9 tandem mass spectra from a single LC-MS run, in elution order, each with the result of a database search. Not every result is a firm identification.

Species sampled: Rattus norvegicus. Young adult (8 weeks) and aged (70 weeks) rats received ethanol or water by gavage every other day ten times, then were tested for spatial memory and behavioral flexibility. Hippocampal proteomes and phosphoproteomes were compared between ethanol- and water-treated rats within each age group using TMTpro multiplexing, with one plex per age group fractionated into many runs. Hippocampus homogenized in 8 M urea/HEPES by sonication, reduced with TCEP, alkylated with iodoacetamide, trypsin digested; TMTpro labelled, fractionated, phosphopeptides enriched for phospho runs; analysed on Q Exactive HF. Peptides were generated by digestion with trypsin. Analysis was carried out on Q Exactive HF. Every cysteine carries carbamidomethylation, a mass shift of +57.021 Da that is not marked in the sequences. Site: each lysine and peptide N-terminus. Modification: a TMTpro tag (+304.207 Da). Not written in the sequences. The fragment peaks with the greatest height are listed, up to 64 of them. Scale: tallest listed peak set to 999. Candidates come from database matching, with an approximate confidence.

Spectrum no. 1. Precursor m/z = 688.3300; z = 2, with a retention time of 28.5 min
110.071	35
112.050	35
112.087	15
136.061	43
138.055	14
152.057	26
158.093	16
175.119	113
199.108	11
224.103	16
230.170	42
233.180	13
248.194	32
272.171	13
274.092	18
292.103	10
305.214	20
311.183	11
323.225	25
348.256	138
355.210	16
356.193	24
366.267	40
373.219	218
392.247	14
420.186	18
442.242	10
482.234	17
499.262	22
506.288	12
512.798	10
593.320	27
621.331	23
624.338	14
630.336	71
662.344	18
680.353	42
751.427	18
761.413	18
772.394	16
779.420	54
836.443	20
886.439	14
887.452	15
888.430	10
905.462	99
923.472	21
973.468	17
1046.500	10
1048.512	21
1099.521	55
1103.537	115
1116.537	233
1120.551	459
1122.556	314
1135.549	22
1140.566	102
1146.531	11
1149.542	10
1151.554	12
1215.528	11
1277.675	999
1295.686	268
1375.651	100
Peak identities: 112.087 = imm R-NH3, 158.093 = y1-NH3, 175.119 = y1, 305.214 = intact tag, 355.210 = y3-H2O, 356.193 = y3-NH3, 373.219 = y3, 392.247 = b1, 442.242 = y4-H3PO4, 499.262 = y5-H3PO4, 506.288 = b2, 593.320 = b3, 662.344 = b4-H2O, 680.353 = b4, 751.427 = a5, 761.413 = b5-H2O, 772.394 = y8-H3PO4, 779.420 = b5, 836.443 = b6, 886.439 = y9-H3PO4, 905.462 = b7-H3PO4, 1375.651 = precursor
Possible sequences: {"SNSSVGS(+79.97)PTR": "99%"}
Precursor mass error: -0.8 ppm
Cleavages seen: 8 of 9
Source protein: Protein TANC2 (Tanc2, F1LTE0)
Stretches of unproven order: P8-T9

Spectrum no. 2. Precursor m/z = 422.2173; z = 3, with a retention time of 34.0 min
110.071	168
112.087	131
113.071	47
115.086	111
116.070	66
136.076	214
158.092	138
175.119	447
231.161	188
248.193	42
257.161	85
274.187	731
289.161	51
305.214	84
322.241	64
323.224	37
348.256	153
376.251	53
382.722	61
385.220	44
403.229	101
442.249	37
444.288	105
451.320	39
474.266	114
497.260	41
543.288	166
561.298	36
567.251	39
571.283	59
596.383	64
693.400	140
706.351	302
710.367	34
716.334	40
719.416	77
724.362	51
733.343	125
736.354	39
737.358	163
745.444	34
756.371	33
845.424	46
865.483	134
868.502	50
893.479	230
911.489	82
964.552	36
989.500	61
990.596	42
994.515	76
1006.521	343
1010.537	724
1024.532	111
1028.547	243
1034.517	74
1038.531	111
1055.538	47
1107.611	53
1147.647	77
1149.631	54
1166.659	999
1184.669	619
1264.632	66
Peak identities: 112.087 = imm R-NH3, 136.076 = imm Y, 158.092 = y1-NH3, 175.119 = y1, 231.161 = b1++, 257.161 = y2-NH3, 274.187 = y2, 305.214 = intact tag, 382.722 = b4-H3PO4++, 385.220 = y3-H2O, 403.229 = y3, 474.266 = y4, 543.288 = y5-H3PO4, 596.383 = a2, 693.400 = b3-H3PO4, 706.351 = y6-H3PO4, 893.479 = b5-H3PO4, 1264.632 = precursor
Possible sequences: {"RYS(+79.97)AEVR": "99%"}
Precursor mass error: +0.3 ppm
Cleavages seen: 5 of 6
Stretches of unproven order: Y2-S3

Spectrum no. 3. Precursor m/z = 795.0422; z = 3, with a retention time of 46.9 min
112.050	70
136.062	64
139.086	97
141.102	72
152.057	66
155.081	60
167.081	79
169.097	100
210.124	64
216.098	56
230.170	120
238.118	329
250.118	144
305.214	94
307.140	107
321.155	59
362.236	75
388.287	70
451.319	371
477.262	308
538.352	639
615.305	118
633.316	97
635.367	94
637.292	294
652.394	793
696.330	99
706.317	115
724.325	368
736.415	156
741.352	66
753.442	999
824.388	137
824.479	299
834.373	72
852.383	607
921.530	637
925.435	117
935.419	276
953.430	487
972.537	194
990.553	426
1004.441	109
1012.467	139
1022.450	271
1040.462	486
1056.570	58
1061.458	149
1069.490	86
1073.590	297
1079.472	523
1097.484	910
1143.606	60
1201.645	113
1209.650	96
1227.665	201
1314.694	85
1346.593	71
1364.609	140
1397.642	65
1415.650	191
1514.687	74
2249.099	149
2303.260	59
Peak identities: 141.102 = int. PA-CO, 155.081 = int. GP, 169.097 = int. PA, 216.098 = int. SQ, 305.214 = intact tag, 362.236 = b1, 451.319 = y1, 477.262 = b2, 538.352 = y2, 635.367 = y3-NH3, 637.292 = b3, 652.394 = y3, 696.330 = a4, 706.317 = b4-H2O, 724.325 = b4, 736.415 = y4-NH3, 753.442 = y4, 824.388 = a5, 824.479 = y5, 834.373 = b5-H2O, 852.383 = b5, 921.530 = y6, 925.435 = a6, 935.419 = b6-H2O, 953.430 = b6, 990.553 = y7-H3PO4, 1012.467 = a7, 1022.450 = b7-H2O, 1040.462 = b7, 1069.490 = a8, 1079.472 = b8-H2O, 1097.484 = b8, 1364.609 = b11-H3PO4
Possible sequences: {"GDCSQTSGPTS(+79.97)PATNSK": "90%", "GDCSQTSGPT(+79.97)SPATNSK": "5%"}
The fragments leave the site open.
Precursor mass error: +1.2 ppm
Cleavages seen: 14 of 16
Source protein: Zinc finger protein 831 (Zfp831, A0A0G2JZX4)
Stretches of unproven order: P9-S11

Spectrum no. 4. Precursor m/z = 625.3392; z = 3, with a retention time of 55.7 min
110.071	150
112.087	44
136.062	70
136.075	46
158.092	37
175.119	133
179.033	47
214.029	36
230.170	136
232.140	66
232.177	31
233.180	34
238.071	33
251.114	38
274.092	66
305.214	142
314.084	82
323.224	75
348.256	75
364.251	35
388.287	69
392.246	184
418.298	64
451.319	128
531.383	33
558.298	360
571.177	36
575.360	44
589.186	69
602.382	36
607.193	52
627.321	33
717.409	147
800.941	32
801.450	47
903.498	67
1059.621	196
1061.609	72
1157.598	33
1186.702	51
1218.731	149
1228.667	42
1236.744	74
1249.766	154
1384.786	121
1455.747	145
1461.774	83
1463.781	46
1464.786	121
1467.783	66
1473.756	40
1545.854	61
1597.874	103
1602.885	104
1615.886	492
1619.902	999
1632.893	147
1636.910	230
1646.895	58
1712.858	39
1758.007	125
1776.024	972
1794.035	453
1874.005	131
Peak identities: 112.087 = imm R-NH3, 158.092 = y1-NH3, 175.119 = y1, 232.140 = y2, 305.214 = intact tag, 364.251 = a1, 392.246 = b1, 558.298 = y5, 575.360 = b5++, 602.382 = b3, 627.321 = y6-H3PO4, 717.409 = b4, 1059.621 = y7-H3PO4, 1157.598 = y7, 1218.731 = b6-H3PO4, 1384.786 = y10-H3PO4, 1874.005 = precursor
Possible sequences: {"SPLDKS(+79.97)PTQGR": "98%"}
Precursor mass error: +0.1 ppm
Cleavages seen: 7 of 10
Source protein: Bridge-like lipid transfer protein family member 3A (Bltp3a, A0A8I5ZTR4)
Stretches of unproven order: P2-L3, P7-Q9

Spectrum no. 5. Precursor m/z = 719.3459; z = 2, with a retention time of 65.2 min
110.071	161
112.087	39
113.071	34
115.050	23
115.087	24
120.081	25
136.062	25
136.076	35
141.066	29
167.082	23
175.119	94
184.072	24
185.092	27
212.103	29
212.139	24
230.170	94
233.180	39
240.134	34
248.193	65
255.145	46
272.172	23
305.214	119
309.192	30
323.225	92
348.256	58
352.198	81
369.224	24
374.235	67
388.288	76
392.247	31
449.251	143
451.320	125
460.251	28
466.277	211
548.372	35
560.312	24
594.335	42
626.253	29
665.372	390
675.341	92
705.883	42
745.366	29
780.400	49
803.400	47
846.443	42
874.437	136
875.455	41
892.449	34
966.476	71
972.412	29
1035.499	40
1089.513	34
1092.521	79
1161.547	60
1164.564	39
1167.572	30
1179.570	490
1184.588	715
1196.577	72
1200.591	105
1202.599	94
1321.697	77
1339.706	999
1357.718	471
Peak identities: 112.087 = imm R-NH3, 175.119 = y1, 255.145 = y2-NH3, 272.172 = y2, 305.214 = intact tag, 352.198 = y3-NH3, 369.224 = y3, 560.312 = b2-H3PO4, 665.372 = y6, 675.341 = b3-H3PO4, 780.400 = y7, 966.476 = y8
Possible sequences: {"S(+79.97)WDPAQPPR": "90%"}
Precursor mass error: -0.1 ppm
Cleavages seen: 6 of 8
Stretches of unproven order: P4-Q6

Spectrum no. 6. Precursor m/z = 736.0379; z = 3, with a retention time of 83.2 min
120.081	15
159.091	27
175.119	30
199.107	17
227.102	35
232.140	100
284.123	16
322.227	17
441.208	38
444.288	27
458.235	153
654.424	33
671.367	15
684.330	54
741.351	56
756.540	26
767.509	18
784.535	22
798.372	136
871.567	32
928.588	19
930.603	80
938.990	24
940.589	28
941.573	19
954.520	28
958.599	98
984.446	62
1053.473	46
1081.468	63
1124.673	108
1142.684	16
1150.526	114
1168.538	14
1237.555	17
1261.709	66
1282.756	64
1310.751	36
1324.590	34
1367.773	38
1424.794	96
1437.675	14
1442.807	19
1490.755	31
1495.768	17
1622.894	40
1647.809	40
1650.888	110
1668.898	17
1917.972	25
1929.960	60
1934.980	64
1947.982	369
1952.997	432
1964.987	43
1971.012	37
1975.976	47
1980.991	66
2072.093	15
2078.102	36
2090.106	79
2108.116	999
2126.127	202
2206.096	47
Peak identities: 159.091 = imm W, 175.119 = y1, 232.140 = y2, 284.123 = int. GPE, 441.208 = y4-NH3, 458.235 = y4, 654.424 = b3-NH3, 684.330 = y6, 741.351 = y7, 756.540 = a4, 767.509 = b4-NH3, 784.535 = b4, 798.372 = y8, 871.567 = b5, 930.603 = a6, 938.990 = b15-H3PO4++, 940.589 = b6-H2O, 941.573 = b6-NH3, 958.599 = b6, 984.446 = y9, 1053.473 = y10-H3PO4, 1124.673 = b8-H3PO4, 1150.526 = y11-H3PO4, 1237.555 = y12-H3PO4, 1310.751 = b9-H3PO4, 1324.590 = y13-H3PO4, 1367.773 = b10-H3PO4, 1424.794 = b11-H3PO4, 1437.675 = y14-H3PO4, 1647.809 = y16-H3PO4, 1650.888 = b13-H3PO4, 2206.096 = precursor
Possible sequences: {"RPLLSSPS(+79.97)WGGPEPEGR": "98%"}
Precursor mass error: +0.7 ppm
Cleavages seen: 10 of 16
Source protein: Arf-GAP with GTPase, ANK repeat and PH domain-containing protein 2 (Agap2, Q8CGU4)
Stretches of unproven order: R1-L4, P7-S8, P12-E13, P14-E15

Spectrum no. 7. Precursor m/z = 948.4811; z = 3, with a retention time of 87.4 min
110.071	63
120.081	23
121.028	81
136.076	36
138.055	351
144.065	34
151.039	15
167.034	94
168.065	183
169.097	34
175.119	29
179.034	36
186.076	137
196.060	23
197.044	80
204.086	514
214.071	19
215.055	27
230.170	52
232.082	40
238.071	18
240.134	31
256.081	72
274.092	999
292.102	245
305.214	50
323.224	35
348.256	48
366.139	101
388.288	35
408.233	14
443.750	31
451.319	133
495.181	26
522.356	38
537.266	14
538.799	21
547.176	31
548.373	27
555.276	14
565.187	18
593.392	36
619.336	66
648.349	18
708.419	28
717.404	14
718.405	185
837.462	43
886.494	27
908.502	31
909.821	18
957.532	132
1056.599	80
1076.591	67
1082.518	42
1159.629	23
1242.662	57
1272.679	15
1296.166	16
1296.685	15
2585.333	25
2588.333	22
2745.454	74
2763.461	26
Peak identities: 305.214 = intact tag, 451.319 = y1, 522.356 = y2, 538.799 = y8++, 593.392 = y3, 619.336 = b3, 708.419 = y4, 718.405 = b4, 837.462 = y5, 886.494 = b6, 908.502 = y6, 957.532 = b7, 1056.599 = b8, 1076.591 = y8, 1159.629 = y9-H3PO4, 1272.679 = b10
Possible sequences: {"QADVPAAVTDAAATT(+79.97)PAAEDAAK": "85%", "QADVPAAVTDAAAT(+79.97)TPAAEDAAK": "10%"}
The fragments leave the site open.
Precursor mass error: -1.1 ppm
Cleavages seen: 13 of 22
Source protein: Neuromodulin (Gap43, P07936)
Stretches of unproven order: Q1-D3, P5-A6, T9-D10, A11-T15, P16-A17

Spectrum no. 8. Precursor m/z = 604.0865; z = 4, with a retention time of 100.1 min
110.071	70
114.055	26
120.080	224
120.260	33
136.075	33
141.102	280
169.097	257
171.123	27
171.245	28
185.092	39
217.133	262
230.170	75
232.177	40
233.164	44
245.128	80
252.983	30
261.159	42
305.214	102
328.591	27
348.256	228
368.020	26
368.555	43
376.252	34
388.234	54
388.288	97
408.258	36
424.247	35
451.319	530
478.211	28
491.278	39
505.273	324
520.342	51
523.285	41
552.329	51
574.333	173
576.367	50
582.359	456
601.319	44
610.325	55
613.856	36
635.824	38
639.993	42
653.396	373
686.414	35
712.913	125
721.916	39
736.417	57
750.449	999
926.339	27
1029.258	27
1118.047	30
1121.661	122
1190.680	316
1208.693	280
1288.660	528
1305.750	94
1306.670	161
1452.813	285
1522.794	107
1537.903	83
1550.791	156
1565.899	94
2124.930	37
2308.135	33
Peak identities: 120.080 = imm F, 141.102 = int. PA-CO, 169.097 = int. PA, 185.092 = int. SP, 217.133 = int. PF-CO, 233.164 = int. FL-CO, 245.128 = int. PF, 261.159 = int. FL, 305.214 = intact tag, 408.258 = a1, 451.319 = y1, 505.273 = b2-H2O, 520.342 = int. KS, 523.285 = b2, 582.359 = y2, 601.319 = b5-H2O++, 610.325 = b5++, 653.396 = y3, 750.449 = y4, 1121.661 = b5-H3PO4, 1208.693 = b6-H3PO4, 1288.660 = b6-H2O, 1305.750 = b7-H3PO4, 1306.670 = b6, 1452.813 = b8-H3PO4, 1522.794 = a8, 1550.791 = b8, 1565.899 = b9-H3PO4
Possible sequences: {"MSPS(+79.97)KSPFLPAMK": "65%", "MS(+79.97)PSKSPFLPAMK": "30%"}
The fragments leave the site open.

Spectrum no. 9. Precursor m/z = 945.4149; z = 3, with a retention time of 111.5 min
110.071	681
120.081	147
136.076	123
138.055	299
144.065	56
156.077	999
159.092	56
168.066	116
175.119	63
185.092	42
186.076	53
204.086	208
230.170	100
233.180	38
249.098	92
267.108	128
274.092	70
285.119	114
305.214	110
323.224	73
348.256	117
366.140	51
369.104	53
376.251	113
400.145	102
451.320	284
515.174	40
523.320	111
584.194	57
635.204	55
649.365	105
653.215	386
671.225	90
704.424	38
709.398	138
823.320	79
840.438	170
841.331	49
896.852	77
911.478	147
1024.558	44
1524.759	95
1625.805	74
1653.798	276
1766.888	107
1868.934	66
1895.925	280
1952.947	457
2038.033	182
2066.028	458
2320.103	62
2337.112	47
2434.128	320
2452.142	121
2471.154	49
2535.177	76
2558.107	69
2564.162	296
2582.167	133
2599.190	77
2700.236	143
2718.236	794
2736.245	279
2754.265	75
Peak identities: 110.071 = imm H, 120.081 = imm F, 156.077 = y1, 159.092 = imm W, 267.108 = y2-H2O, 285.119 = y2, 305.214 = intact tag, 348.256 = a1, 376.251 = b1, 400.145 = y3, 515.174 = y4, 523.320 = b2, 584.194 = y5-H3PO4, 671.225 = y6-H3PO4, 709.398 = b3, 840.438 = b4, 841.331 = y8-H3PO4, 911.478 = b5, 1024.558 = b6, 1524.759 = b11, 1625.805 = a12, 1653.798 = b12, 1766.888 = b13, 1895.925 = b14, 1952.947 = b15, 2038.033 = a16, 2066.028 = b16, 2337.112 = b19-H3PO4, 2452.142 = b20-H3PO4
Possible sequences: {"AFWMAIGGDRDEIEGLSS(+79.97)DDEH": "75%", "AFWMAIGGDRDEIEGLS(+79.97)SDDEH": "25%"}
The fragments leave the site open.
Source protein: Alpha- and gamma-adaptin-binding protein p34 (Aagab, Q9R0Z7)